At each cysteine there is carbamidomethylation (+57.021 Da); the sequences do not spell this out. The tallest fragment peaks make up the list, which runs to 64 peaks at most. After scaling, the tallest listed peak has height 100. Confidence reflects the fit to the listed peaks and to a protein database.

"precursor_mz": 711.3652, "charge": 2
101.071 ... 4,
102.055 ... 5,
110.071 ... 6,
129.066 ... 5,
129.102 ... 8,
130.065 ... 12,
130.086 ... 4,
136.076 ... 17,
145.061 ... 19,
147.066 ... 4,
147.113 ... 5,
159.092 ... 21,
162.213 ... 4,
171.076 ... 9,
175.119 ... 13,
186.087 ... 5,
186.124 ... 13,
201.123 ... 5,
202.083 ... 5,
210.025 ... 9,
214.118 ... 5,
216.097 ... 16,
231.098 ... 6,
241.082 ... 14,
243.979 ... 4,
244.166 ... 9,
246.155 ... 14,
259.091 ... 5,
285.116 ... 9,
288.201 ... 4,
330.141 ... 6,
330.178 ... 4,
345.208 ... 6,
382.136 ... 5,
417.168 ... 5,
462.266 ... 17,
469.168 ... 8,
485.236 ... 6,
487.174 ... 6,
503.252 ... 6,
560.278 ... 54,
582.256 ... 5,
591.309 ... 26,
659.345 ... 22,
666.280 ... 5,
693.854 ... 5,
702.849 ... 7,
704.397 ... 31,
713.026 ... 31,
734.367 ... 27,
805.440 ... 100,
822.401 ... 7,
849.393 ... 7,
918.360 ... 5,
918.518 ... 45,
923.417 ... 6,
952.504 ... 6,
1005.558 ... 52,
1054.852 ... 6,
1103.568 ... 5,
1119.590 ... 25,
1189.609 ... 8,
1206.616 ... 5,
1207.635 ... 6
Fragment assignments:
175.119  y1
288.201  y2
462.266  y4
591.309  y5
704.397  y6
805.440  y7
918.518  y8
1005.558  y9
1119.590  y10
1206.616  y11
145.061  b2
216.097  b3
417.168  b5
1189.609  y11-17
659.345  y13-17^2
285.116  b4-18
487.174  b6-17
702.849  prec-17^2
101.071  internal GA-28
129.066  internal GA
201.123  internal SL
202.083  internal SN
330.141  internal GASN
102.055  immonium E
Match: SGASNSLTLESSLR [high]
PTMs: none; Explained intensity: 53%; Precursor neutral mass: 1420.716 Da

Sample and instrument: Proteins were proteolysed with trypsin. Instrument of acquisition: Q Exactive Plus.